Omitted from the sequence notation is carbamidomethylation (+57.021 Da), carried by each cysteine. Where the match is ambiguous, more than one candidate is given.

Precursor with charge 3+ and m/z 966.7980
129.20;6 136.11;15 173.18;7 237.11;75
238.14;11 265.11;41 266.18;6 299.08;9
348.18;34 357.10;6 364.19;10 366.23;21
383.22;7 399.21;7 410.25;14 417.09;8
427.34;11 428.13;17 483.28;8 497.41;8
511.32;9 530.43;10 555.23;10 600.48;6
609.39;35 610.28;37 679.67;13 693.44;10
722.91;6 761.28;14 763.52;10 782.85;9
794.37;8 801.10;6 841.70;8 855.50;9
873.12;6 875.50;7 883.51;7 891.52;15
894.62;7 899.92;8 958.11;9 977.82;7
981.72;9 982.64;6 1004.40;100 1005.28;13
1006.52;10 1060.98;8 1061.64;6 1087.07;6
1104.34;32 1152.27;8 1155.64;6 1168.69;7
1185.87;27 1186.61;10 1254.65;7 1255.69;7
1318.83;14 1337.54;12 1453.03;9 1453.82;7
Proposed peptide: TYTYYSIPEAEKN(deam)GLADSTALPFSMK
Chance of being right: 0.45
Peaks accounted for:
- 129.20: y1-H2O
- 136.11: imm Y
- 237.11: a2
- 265.11: b2
- 348.18: b3-H2O or y3-NH3
- 366.23: b3
- 511.32: b4-H2O
- 609.39: y5
- 761.28: b6-H2O
- 801.10: b14-H2O²⁺
- 855.50: y16²⁺
- 894.62: y8
- 981.72: y9
- 982.64: y9+i
- 1004.40: y19²⁺
- 1060.98: y20²⁺
- 1104.34: y21²⁺
- 1185.87: y22²⁺
- 1318.83: b11
- 1337.54: y13

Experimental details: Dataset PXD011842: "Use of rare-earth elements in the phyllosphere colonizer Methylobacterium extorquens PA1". The origin of the sample is Methylorubrum extorquens PA1. Sample conditions: strain: PA1; material: bacterial cells. The proteins were cleaved with trypsin. Tandem mass spectra were obtained on Orbitrap Fusion by means of HCD fragmentation. Low-resolution MS/MS; allow 0.5 m/z on fragment masses.